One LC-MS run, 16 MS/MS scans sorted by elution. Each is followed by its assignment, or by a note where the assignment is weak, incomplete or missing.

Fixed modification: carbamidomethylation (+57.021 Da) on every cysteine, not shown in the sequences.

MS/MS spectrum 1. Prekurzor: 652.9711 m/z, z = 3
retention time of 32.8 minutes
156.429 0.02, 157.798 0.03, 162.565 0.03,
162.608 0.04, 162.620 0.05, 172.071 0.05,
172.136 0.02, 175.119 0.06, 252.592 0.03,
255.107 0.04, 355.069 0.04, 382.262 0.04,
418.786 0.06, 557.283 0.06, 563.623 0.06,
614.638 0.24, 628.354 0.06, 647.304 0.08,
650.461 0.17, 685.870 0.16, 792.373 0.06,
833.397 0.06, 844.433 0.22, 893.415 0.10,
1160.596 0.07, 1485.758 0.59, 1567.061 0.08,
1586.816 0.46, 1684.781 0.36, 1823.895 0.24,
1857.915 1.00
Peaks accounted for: y(1) 175.119; y(13)(2+) 792.373; y(14) 1684.781; y(15)(2+) 893.415; b(2) 172.071; y(11)-H3PO4(2+) 628.354; y(12)-H3PO4(2+) 685.870; y(13)-H3PO4 1485.758; y(14)-H3PO4 1586.816; y(15)-H3PO4(2+) 844.433; b(3)-H2O 255.107
Sequence: GNTTDDEAKAETIRS(+79.97)LR
Est. probability: 60%
Other possibilities: GNTTDDEAKAET(+79.97)IRSLR (confidence 30%)
Same sequence; the site is what is uncertain.

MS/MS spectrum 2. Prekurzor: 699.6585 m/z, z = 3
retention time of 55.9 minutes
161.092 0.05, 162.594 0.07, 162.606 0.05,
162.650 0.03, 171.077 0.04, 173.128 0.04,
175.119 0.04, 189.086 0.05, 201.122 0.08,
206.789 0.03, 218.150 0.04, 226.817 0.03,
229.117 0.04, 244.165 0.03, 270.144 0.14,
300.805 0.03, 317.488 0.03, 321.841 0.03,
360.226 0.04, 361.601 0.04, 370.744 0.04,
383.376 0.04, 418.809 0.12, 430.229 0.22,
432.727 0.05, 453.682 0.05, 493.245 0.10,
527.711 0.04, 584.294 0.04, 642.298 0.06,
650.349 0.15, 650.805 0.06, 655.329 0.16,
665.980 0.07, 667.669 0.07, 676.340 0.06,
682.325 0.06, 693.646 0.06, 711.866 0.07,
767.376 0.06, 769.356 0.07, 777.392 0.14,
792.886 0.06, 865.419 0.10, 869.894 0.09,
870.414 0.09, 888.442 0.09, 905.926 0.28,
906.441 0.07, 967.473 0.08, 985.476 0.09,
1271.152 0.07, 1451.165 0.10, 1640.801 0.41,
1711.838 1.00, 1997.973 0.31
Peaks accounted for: y(1) 175.119; y(5) 676.340; y(13)(2+) 869.894; b(2) 189.086; y(7)-H3PO4 888.442; y(10)-H3PO4(2+) 655.329; y(12)-H3PO4(2+) 777.392; y(13)-H3PO4 1640.801; y(14)-H3PO4 1711.838; b(2)-H2O 171.077; b(3)-H2O 270.144; b(13)-H3PO4(2+) 711.866; a(2) 161.092; precursor-H2O(3+) 693.646; int. TV-CO 173.128; int. TV 201.122; int. VE 229.117
Sequence: STVASMIHRQET(+79.97)VECLR
Est. probability: 90%
Other possibilities: STVAS(+79.97)MIHRQETVECLR (confidence 5%)
Same sequence; the site is what is uncertain.
Calculated monoisotopic mass: 2095.9544 Da
Precursor mass error: -0.4 ppm

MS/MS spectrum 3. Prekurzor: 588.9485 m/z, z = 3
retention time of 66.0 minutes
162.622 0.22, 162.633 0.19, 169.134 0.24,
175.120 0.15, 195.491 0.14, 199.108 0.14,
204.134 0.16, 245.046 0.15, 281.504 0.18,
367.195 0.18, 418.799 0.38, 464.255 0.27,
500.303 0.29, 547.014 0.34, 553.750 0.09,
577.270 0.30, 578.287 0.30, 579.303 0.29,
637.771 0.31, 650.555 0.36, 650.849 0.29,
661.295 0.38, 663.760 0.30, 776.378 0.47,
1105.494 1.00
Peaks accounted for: y(1) 175.120; y(7) 776.378; y(12)(2+) 650.849; b(2) 199.108; b(6) 661.295; b(4)-H3PO4 367.195; b(5)-H3PO4 464.255
Sequence: TPVS(+79.97)PVKAEGVDGWSR
Est. probability: 65%

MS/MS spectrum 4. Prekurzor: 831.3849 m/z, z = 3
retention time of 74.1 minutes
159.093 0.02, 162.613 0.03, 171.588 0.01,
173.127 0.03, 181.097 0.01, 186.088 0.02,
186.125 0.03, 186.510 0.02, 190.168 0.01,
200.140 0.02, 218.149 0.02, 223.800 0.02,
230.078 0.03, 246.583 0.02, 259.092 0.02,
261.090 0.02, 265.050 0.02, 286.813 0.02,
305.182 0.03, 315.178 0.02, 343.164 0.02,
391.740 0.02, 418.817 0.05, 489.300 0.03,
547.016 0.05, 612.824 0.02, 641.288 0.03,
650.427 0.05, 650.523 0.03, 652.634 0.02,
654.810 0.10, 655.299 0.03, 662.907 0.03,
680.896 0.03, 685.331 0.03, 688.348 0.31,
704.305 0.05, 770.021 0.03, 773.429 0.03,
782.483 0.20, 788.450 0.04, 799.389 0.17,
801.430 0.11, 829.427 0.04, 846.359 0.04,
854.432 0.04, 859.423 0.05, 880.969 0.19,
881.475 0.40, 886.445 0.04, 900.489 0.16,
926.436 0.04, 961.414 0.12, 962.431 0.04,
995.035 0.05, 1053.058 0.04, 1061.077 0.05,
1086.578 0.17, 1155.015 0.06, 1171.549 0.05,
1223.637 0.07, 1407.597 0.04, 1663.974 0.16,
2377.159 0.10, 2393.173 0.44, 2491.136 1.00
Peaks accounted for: y(2) 218.149; y(7) 688.348; y(8) 801.430; y(9) 900.489; y(10) 1086.578; y(11) 1223.637; y(17)(2+) 926.436; b(6) 641.288; b(15)(2+) 846.359; y(2)-H2O 200.140; b(10)-H3PO4 961.414; b(12)-H3PO4 1171.549; b(13)-H3PO4(2+) 654.810; a(2) 173.127; imm W 159.093
Sequence: LSSESHHGGS(+79.97)PIHWVLPAGMNAK
Est. probability: 90%
Calculated monoisotopic mass: 2491.1468 Da
Precursor mass error: -5.6 ppm

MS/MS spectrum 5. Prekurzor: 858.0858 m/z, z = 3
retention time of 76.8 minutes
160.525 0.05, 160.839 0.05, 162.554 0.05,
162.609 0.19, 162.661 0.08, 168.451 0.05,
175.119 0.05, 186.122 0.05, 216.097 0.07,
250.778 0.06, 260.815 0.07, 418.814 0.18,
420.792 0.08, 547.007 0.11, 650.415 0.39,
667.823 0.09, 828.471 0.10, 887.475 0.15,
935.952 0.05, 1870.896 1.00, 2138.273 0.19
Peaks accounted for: nothing assigned
Sequence: no confident match

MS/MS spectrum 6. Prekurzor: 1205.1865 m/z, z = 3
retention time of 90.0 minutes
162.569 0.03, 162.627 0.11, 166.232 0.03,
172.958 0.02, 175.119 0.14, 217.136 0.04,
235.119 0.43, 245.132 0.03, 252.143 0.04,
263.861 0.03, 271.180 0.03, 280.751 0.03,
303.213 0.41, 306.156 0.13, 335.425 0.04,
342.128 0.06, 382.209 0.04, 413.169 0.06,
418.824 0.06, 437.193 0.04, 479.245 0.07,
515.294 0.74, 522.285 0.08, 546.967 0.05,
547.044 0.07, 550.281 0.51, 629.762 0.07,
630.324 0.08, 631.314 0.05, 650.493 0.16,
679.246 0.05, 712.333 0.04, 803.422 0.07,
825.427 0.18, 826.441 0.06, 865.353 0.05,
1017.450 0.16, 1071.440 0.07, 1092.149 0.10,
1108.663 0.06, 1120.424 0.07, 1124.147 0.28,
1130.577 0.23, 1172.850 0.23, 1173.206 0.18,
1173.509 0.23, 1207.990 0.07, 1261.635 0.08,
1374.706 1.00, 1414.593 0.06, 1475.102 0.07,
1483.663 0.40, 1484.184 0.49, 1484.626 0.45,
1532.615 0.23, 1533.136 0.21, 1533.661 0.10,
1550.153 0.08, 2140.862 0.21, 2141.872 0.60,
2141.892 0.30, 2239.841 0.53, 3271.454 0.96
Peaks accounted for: y(1) 175.119; y(2) 303.213; y(4) 515.294; y(5) 630.324; y(8) 1017.450; y(19) 2239.841; y(19)(2+) 1120.424; b(2) 245.132; b(4) 479.245; b(5) 550.281; b(8) 803.422; b(12) 1261.635; b(12)(2+) 631.314; b(13) 1374.706; b(28)(2+) 1550.153; y(11)-H3PO4(2+) 629.762; y(15)-H3PO4(2+) 865.353; y(19)-H3PO4 2141.872; y(19)-H3PO4(2+) 1071.440; y(26)-H2O(2+) 1475.102; y(27)-H3PO4(2+) 1483.663; y(30)-H3PO4 3271.454; a(2) 217.136; a(5) 522.285; int. PH 235.119; int. PHA 306.156; int. PED 342.128; int. PGVQ 382.209; int. PEDA 413.169
Sequence: MLPHAPGVQMQAIPEDAVQEDS(+79.97)GDEEEDPDKR
Est. probability: 90%
Calculated monoisotopic mass: 3612.5386 Da
Precursor mass error: -0.2 ppm

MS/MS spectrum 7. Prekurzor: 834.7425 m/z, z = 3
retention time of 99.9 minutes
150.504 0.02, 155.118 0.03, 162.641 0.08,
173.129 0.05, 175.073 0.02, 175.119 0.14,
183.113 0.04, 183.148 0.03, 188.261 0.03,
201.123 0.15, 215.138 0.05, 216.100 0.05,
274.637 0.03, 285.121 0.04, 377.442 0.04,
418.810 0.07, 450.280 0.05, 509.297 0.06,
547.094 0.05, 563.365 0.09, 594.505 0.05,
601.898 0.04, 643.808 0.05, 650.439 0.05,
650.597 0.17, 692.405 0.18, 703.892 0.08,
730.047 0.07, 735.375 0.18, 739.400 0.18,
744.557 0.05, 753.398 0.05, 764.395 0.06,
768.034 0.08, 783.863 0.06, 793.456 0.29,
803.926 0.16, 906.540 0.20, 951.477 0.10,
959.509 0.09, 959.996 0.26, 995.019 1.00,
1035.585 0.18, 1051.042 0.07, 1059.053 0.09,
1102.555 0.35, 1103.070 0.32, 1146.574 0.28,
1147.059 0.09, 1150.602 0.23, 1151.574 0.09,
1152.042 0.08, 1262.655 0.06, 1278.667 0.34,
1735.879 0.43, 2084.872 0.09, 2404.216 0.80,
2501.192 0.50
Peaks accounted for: y(1) 175.119; y(3) 450.280; y(4) 563.365; y(5) 692.405; y(6) 793.456; y(7) 906.540; y(8) 1035.585; y(9) 1150.602; y(10) 1278.667; y(11)(2+) 703.892; y(12)(2+) 739.400; y(13)(2+) 803.926; y(14) 1735.879; y(19)(3+) 768.034; b(2) 201.123; y(8)-H2O(2+) 509.297; y(16)-H3PO4(2+) 959.509; y(17)-H3PO4(2+) 995.019; y(18)-H3PO4(2+) 1059.053; y(19)-H3PO4(2+) 1102.555; b(2)-H2O 183.113; a(2) 173.129; int. SS 175.073; int. LT 215.138; int. SQ 216.100
Sequence: LSSQAS(+79.97)LEEAKQDELTEIFKR
Est. probability: 99%
Calculated monoisotopic mass: 2501.2051 Da
Precursor mass error: +0.2 ppm

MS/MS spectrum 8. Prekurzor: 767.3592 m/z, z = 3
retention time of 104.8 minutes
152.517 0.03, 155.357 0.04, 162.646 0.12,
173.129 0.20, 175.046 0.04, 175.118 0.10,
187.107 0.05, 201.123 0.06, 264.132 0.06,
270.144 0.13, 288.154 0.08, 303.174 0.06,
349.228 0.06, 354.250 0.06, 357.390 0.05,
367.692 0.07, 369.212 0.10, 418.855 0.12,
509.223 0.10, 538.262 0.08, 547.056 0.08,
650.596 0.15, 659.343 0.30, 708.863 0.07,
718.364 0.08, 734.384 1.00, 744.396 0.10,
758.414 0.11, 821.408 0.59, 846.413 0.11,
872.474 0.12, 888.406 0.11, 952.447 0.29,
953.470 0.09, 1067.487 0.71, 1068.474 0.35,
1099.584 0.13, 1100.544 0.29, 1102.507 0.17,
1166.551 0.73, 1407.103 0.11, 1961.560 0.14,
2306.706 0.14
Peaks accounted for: y(1) 175.118; y(4) 538.262; y(6) 734.384; y(6)(2+) 367.692; y(7) 821.408; y(8) 952.447; y(9) 1067.487; y(10) 1166.551; y(16)-H3PO4(2+) 888.406; b(9)-H2O(2+) 509.223; int. SV 187.107
Sequence: QGLKS(+79.97)PQESVVDMSPVESFR
Est. probability: 80%
Other possibilities: QGLKSPQES(+79.97)VVDMSPVESFR (confidence 10%)
Same sequence; the site is what is uncertain.

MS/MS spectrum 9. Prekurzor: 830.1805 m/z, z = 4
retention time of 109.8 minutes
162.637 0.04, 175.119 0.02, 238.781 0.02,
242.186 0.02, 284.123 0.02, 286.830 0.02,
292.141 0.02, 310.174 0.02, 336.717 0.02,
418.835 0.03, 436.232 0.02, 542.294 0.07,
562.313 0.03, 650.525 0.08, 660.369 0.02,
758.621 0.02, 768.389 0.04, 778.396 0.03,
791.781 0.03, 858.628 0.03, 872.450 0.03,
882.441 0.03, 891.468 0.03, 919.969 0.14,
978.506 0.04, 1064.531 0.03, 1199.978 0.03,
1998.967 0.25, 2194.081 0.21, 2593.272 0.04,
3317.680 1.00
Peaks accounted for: y(1) 175.119; y(3) 436.232; y(6) 778.396; y(7) 891.468; y(8) 978.506; y(16)(2+) 919.969; y(17) 1998.967; b(2) 242.186; b(5) 542.294; b(7) 768.389; b(10)(2+) 562.313; b(12)(2+) 660.369; precursor 3317.680; int. PAD 284.123
Sequence: KLQGDPEKINPVCPADLVIDHSIQVDFNR
Est. probability: 90%
Calculated monoisotopic mass: 3316.6874 Da
Precursor mass error: +1.7 ppm

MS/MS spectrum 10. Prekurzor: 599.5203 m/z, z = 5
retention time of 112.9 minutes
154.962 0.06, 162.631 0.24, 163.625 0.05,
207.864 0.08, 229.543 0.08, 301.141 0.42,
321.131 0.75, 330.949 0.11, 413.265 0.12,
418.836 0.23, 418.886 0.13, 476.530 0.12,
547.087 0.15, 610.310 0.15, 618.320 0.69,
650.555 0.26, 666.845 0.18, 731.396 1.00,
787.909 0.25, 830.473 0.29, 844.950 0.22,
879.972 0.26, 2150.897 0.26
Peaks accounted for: y(5) 618.320; y(6) 731.396; y(7) 830.473; b(10)(2+) 610.310; b(11)(2+) 666.845; b(13)(2+) 787.909; b(15)(2+) 879.972
Sequence: QKHPDKEVEQLIELANYQVLSQQQK
Est. probability: 90%
Calculated monoisotopic mass: 2992.5618 Da
Precursor mass error: +1.1 ppm

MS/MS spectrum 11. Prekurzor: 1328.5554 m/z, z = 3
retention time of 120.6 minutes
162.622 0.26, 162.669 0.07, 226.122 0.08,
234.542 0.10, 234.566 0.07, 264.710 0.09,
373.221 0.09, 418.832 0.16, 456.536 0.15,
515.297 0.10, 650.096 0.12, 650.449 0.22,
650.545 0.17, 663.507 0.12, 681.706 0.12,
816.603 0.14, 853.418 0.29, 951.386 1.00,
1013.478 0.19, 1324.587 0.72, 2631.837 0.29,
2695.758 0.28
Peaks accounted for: y(3) 373.221; y(8) 951.386; y(11) 1324.587; b(9) 1013.478; y(8)-H3PO4 853.418
Sequence: RANLDEENAYFEDDEEESSSTDLPYIPAENS(+79.97)PTR
Est. probability: 60%

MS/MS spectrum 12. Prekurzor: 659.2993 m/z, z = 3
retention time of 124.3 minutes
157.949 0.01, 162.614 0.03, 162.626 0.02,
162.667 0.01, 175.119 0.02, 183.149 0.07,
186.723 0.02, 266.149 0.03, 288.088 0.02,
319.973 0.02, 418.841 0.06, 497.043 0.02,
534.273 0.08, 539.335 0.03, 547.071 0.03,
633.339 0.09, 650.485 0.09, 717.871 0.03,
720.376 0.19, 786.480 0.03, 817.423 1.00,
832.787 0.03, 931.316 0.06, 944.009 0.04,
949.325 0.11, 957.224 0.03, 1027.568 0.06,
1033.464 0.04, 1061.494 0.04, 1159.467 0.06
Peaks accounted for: nothing assigned
Sequence: none found

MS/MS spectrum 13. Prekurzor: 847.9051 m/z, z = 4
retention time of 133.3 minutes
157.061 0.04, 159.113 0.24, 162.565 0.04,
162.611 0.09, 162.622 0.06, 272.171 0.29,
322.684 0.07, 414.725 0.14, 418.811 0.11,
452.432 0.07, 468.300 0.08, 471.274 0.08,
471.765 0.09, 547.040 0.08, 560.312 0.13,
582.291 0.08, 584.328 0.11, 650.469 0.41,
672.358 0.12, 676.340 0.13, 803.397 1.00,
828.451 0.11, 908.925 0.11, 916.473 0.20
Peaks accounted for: nothing assigned
Sequence: unassigned

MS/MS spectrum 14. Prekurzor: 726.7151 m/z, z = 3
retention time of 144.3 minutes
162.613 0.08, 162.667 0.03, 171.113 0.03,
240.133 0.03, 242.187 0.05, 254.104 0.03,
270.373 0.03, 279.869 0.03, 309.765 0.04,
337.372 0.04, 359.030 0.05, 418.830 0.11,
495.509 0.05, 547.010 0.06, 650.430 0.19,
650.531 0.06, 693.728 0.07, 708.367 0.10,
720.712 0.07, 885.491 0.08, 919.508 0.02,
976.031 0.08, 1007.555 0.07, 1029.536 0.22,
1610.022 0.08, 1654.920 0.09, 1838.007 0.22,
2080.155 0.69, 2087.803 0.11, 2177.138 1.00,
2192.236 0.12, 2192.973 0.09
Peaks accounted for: nothing assigned
Sequence: no confident match

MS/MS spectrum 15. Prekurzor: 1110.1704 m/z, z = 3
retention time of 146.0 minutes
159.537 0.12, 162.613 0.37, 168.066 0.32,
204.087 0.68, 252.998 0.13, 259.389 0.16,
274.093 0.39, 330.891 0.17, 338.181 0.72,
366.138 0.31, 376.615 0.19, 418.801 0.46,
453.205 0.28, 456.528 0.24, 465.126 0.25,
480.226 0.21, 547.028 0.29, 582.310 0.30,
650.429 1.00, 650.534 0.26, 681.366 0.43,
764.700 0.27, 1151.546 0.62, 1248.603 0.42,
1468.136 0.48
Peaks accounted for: y(2) 338.181; y(3) 453.205; y(9) 1151.546; b(5) 582.310; b(6) 681.366
Sequence: PHFTVVPVQDNS(+79.97)PSNYDSLEGINWVDYR
Est. probability: 35%
Other possibilities: PHFTVVPVQDNSPSNY(+79.97)DSLEGINWVDYR (confidence 15%); PHFTVVPVQDNSPSNYDS(+79.97)LEGINWVDYR (confidence 5%)
Same sequence; the site is what is uncertain.

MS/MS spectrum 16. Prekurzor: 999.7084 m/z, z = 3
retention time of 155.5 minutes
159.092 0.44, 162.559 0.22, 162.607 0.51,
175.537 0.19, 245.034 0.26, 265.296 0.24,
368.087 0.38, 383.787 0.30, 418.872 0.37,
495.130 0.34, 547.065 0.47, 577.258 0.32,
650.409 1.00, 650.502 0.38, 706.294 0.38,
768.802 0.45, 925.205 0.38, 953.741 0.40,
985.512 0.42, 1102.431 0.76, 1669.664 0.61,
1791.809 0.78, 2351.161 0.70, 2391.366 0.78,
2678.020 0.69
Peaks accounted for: y(5) 577.258; y(6) 706.294; imm W 159.092
Sequence: DSWGSFVDKNVYDWS(+79.97)S(+79.97)EEEETDGR
Est. probability: 20%
Other possibilities: DSWGS(+79.97)FVDKNVYDWS(+79.97)SEEEETDGR (confidence 10%); DSWGS(+79.97)FVDKNVYDWSS(+79.97)EEEETDGR (confidence 10%); DS(+79.97)WGSFVDKNVYDWS(+79.97)SEEEETDGR (confidence 5%)
Same sequence; the site is what is uncertain.

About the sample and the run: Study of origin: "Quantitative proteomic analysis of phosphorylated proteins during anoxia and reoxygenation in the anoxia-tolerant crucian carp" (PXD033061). Sample source (organism): Carassius carassius. The sample: material: brain; extract: phosphopeptides (TiO2 enrichment). Digestion enzyme: trypsin. The instrument used was Q Exactive.